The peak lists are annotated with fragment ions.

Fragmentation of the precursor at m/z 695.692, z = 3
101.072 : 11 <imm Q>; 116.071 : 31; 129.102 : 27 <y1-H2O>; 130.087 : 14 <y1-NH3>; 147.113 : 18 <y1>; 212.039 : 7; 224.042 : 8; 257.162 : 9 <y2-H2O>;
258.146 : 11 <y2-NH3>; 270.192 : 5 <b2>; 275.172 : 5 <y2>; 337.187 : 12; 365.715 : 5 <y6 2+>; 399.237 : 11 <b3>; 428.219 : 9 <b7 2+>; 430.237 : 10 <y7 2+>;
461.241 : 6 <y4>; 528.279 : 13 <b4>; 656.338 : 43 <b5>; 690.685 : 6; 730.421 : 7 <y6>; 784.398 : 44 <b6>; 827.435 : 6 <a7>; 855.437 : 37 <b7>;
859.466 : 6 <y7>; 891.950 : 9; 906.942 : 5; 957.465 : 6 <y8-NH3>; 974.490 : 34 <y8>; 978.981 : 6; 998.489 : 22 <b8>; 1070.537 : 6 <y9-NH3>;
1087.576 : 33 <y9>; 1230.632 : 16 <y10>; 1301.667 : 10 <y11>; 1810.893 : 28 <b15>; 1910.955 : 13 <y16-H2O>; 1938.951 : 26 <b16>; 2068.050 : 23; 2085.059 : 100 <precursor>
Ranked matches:
1) RIEEQQAE[Methyl]LDEIRGEQK | 0.90
PTMs: methylation on E8
Explained intensity: 85%
Source protein: Peptide chain release factor 2 (prfB, P28367)
Position in protein: 298-314

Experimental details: The sample derives from Bacillus subtilis subsp. subtilis str. 168. Conditions of this sample: strain: 168. The sample was digested using trypsin. The instrument was Q Exactive.